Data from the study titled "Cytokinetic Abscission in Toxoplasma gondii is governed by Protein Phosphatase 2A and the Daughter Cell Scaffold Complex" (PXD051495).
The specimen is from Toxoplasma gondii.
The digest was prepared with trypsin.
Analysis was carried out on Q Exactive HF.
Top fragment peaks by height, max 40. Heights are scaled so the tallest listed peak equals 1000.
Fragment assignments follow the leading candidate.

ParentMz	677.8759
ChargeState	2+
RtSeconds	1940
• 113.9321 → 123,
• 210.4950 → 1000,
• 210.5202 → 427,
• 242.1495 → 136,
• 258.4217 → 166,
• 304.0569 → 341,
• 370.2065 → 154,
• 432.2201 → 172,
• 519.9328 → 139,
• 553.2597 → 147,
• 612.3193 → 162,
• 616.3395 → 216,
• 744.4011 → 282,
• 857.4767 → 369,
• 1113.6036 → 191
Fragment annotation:
ion	m/z
y4	432.2201
y6	616.3395
y7	744.4011
y8	857.4767
y10	1113.6036
b2	242.1495
b3	370.2065
y11-H2O++	612.3193
Candidate sequences:
  LQQQLQAIGAER [confident, 99%]
Chemical formula: C57H99N19O19
Calculated mass: 1353.7365 Da
Matched intensity: 42%
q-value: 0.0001
Source protein: Uncharacterized protein (TGME49_254570, S8GSZ6)
Residues: 1432-1443